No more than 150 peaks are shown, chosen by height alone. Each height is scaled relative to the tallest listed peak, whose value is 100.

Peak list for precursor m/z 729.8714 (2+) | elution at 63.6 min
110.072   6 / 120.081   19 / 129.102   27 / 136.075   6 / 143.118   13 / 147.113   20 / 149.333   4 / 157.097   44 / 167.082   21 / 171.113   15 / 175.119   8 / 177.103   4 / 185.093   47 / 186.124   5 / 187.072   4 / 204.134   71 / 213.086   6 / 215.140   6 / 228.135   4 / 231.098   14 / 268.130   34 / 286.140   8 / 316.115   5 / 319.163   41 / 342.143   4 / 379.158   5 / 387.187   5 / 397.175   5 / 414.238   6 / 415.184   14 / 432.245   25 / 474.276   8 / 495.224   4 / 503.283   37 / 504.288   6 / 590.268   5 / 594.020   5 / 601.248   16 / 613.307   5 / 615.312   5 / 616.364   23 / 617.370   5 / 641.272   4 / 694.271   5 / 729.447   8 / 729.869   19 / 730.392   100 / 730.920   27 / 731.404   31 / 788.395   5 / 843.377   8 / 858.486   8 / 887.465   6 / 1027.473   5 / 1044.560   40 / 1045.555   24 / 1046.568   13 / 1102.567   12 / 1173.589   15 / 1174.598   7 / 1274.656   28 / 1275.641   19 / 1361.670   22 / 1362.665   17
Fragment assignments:
y1 147.113
y2 204.134
y3 319.163
y4 432.245
y5 503.283
y6 616.364
y8 858.486
y10 1044.560
y11 1173.589
y12 1274.656
y13 1361.670
b2 185.093
b3 286.140
b4 415.184
b6 601.248
b8 843.377
y1-H2O 129.102
y2-H2O 186.124
y4-H2O 414.238
b2-H2O 167.082
b3-H2O 268.130
b4-H2O 397.175
a2 157.097
a4 387.187
prec^2+ 729.869
int. EG 187.072
int. TE-H2O 213.086
int. TE 231.098
int. EGE 316.115
y5 isotope 504.288
y6 isotope 617.370
y10 isotope 1045.555
y11 isotope 1174.598
y13 isotope 1362.665
First choice: PSTEGEELLALDGK
Confidence: confident
Modified residues: none; Calculated monoisotopic mass: 1457.7250 Da; Matched intensity: 65%; Cleavages seen: 11 of 13; From protein: Phenylalanine--tRNA ligase beta subunit (pheT, A1B4B0); Position in protein: 285-298; Taxon: Paracoccus denitrificans; Precursor neutral mass: 1457.728 Da; Residues the ladder does not order: G5-E6, E7-L8

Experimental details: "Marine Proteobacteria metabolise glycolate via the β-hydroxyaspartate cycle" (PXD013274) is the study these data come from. The sample was prepared from Paracoccus denitrificans PD1222. Experimental condition: strain: PD1222; material: cells; time: mid-exponential phase; extract: SDS lysate, tryptic peptides (SP3). Cleaved with trypsin. Note that the instrument was Q Exactive.